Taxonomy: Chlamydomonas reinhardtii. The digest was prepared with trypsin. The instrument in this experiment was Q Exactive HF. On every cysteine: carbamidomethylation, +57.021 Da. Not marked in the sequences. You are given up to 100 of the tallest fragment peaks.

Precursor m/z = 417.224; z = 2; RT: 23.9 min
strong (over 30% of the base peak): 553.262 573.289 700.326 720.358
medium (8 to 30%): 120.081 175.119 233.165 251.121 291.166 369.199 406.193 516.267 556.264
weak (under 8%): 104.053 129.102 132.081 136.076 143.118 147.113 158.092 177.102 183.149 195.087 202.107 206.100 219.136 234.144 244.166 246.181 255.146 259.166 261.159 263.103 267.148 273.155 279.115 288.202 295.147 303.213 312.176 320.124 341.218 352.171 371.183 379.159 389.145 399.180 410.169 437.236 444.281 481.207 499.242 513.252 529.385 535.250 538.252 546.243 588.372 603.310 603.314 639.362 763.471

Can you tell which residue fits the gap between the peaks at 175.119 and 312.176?
Between the peaks lies a gap of 137.057, matching histidine (H), for which the residue mass is 137.059.

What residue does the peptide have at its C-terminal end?
Arginine, R.

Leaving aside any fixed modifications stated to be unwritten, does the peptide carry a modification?
Nope.

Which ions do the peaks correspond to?
175.119,y1 +R
312.176,y2 +H
369.199,y3 +G
516.267,y4 +F
573.289,y5 +G
720.358,y6 +F
261.159,b2 +LF
158.092,y1-NH3
295.147,y2-NH3
352.171,y3-NH3
499.242,y4-NH3
556.264,y5-NH3
233.165,a2
195.087,GH internal
399.180,GFGH internal
120.081,immonium F

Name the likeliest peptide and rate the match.
LFGFGHR
Match confidence: near certain, 99%
Further peaks fit a co-eluting peptide: MFFDGSK, charge 2, m/z 416.19; its peaks: y1 147.113, y2 234.144, b2 279.115, y3 291.166, y4 406.193, y5 553.262, y6 700.326